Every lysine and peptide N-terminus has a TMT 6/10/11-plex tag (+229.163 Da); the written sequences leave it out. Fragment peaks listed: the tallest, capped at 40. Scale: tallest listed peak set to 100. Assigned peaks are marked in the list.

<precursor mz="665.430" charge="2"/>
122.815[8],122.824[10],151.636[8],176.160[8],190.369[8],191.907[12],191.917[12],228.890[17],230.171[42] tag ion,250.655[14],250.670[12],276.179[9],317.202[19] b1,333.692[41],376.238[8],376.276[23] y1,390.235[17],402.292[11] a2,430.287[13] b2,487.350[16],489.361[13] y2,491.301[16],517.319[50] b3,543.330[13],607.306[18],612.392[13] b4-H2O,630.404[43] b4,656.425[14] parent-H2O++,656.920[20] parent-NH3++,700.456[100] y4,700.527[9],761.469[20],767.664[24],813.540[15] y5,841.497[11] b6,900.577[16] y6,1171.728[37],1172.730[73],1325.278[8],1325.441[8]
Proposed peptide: SLSLPNLK 99%
Molecular formula: C55[13C]8H110N12[15N]2O16
Monoisotopic mass: 1328.8433 Da
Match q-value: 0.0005
Neutral mass: 1328.845 Da

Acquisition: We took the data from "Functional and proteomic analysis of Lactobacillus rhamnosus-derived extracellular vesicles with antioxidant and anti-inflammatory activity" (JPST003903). Organism(s): Lacticaseibacillus rhamnosus. Conditions of this sample: strain: BS-Pro-8 (KCTC 15876BP); material: bacterial vesicles (extracellular vesicles and cell-derived vesicles, pooled); method: TMT 6-plex, nano-LC C18, Orbitrap Exploris 480; tmt channels: extracellular vesicles and cell-derived vesicles. Protein digestion was performed with trypsin. The spectra were recorded with HCD fragmentation.